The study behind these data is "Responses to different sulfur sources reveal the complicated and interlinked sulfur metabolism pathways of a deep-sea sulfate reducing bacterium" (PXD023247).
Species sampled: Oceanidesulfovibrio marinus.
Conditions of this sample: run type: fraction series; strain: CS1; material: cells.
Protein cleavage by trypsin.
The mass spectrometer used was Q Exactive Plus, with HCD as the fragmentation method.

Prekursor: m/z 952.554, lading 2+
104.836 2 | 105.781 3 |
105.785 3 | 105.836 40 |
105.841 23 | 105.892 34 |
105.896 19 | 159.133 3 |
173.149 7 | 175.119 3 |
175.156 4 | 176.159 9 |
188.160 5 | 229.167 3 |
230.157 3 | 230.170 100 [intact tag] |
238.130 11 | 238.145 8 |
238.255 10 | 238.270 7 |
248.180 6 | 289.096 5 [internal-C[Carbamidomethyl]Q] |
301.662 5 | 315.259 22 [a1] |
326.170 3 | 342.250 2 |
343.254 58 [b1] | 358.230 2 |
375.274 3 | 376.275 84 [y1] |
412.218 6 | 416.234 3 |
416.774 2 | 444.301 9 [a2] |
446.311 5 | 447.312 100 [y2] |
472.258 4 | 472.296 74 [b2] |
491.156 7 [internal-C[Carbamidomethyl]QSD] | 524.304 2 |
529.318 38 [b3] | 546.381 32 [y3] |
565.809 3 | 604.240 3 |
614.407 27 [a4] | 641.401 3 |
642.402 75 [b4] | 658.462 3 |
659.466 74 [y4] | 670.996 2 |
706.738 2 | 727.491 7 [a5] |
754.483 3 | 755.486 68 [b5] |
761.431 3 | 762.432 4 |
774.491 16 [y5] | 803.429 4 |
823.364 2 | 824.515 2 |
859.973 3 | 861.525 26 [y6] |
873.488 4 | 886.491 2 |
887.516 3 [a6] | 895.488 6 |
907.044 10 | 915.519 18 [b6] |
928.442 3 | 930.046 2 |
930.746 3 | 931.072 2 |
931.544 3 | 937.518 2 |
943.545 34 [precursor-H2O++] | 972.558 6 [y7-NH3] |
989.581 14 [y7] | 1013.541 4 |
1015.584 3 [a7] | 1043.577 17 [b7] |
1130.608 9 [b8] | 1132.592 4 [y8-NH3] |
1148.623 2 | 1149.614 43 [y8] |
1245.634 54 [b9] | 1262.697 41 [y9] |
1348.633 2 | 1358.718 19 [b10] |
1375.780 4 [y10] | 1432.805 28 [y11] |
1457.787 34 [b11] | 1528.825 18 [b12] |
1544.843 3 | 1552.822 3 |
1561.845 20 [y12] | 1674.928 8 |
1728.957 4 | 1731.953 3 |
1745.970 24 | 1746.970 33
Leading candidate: [TMT6plex]-LEGIIC[Carbamidomethyl]QSDLVAK[TMT6plex]
ID confidence: 0.99
Mods: a TMT 6/10/11-plex tag on the N-terminus, carbamidomethylation on C6 and a TMT 6/10/11-plex tag on K13 | Formula: C78[13C]8H148N18[15N]2O25S | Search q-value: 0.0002 | From protein: CBS domain-containing protein (DQK91_06750, A0A6P1ZIB9) | Taxon: Oceanidesulfovibrio marinus | Neutral mass: 1903.093 Da | Residues whose order the peaks leave open: none